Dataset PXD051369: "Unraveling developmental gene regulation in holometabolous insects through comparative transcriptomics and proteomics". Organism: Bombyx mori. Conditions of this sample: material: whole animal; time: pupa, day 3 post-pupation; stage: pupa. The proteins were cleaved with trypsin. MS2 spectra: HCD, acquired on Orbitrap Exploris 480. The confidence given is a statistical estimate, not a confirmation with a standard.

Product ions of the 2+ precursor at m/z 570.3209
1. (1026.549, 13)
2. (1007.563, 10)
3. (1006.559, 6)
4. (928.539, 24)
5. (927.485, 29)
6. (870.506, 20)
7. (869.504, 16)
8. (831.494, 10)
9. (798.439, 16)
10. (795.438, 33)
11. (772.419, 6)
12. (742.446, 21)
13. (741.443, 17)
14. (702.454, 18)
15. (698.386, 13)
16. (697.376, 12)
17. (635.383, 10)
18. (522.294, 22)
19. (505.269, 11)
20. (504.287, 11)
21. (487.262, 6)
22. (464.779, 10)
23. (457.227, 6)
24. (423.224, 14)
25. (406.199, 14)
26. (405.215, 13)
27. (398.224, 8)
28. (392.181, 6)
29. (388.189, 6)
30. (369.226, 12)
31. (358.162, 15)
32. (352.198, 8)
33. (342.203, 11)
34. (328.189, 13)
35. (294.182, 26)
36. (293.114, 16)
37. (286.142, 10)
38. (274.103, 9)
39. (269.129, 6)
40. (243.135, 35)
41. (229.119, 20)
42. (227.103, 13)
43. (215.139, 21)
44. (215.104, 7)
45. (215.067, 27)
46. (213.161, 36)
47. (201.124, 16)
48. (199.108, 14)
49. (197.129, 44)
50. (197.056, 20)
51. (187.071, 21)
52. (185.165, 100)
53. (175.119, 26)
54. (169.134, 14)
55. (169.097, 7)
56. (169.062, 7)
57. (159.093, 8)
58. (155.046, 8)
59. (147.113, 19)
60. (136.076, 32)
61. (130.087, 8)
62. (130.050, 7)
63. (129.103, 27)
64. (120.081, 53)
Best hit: IVEYIVEFK
Assignment confidence: 99%
Calculated monoisotopic mass: 1138.6274 Da
Error: -0.1 ppm
Bond coverage: 8 of 8
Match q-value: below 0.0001
Ions assigned:
185.165  a2+
120.081  imm F
213.161  b2+
136.076  imm Y
927.485  y7+
129.103  y1-H2O+
294.182  y2+
522.294  y4+
147.113  y1+
798.439  y6+
423.224  y3+
406.199  y3-NH3+
1026.549  y8+
405.215  y3-H2O+
504.287  y4-H2O+
505.269  b4+
342.203  b3+
635.383  y5+
130.087  y1-NH3+
392.181  VEY internal